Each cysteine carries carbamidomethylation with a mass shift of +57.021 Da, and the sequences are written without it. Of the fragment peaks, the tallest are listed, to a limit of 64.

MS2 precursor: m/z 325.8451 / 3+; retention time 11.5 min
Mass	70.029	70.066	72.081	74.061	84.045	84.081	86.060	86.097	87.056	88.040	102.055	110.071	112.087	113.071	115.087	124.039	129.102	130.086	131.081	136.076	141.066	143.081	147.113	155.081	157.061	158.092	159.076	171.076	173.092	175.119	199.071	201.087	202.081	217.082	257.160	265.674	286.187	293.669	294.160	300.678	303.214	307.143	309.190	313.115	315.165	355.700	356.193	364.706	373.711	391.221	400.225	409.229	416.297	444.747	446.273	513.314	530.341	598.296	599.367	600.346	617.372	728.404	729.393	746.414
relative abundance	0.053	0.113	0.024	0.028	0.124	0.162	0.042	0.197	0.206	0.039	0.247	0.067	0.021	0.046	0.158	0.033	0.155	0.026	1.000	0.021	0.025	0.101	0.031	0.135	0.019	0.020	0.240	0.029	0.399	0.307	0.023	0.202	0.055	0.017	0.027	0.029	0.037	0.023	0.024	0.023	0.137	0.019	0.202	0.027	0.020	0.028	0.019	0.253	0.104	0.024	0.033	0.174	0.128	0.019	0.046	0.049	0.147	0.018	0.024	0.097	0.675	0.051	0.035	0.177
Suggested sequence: SAAESNLKR
Match confidence: 99%
Modifications: none; Theoretical neutral mass: 974.5145 Da; Mass error: -1.1 ppm; Backbone bonds with an ion: 8 of 8; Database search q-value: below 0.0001; Organism: Mytilus edulis; Order not fixed by the main ion series: none
Assigned peaks: 84.05 (E-H2O immonium), 84.08 (K-NH3 immonium), 86.10 (L/I immonium), 87.06 (N immonium), 102.06 (E immonium), 112.09 (R-NH3 immonium), 115.09 (internal AA-CO), 131.08 (a2), 141.07 (b2-H2O), 143.08 (internal AA), 158.09 (y1-NH3), 159.08 (b2), 173.09 (internal AE-CO), 175.12 (y1), 199.07 (internal ES-H2O), 201.09 (internal AE), 202.08 (internal SN), 217.08 (internal ES), 257.16 (y4-NH3(2+)), 265.67 (y4(2+)), 286.19 (y2-NH3), 300.68 (y5-NH3(2+)), 303.21 (y2), 309.19 (y5(2+)), 315.17 (internal SNL), 364.71 (y6-H2O(2+)), 373.71 (y6(2+)), 400.23 (y7-H2O(2+)), 409.23 (y7(2+)), 416.30 (y3), 444.75 (y8(2+)), 513.31 (y4-NH3), 530.34 (y4), 599.37 (y5-H2O), 600.35 (y5-NH3), 617.37 (y5), 728.40 (y6-H2O), 729.39 (y6-NH3), 746.41 (y6)

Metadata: The sample was taken from Mytilus edulis. The sample: material: digestive gland mitochondria; extract: phosphoprotein enrichment; treatment: hypoxia-reoxygenation (10 min anoxia, 15 min reoxygenation). Proteins were subjected to digestion with trypsin. Data were collected on Q Exactive.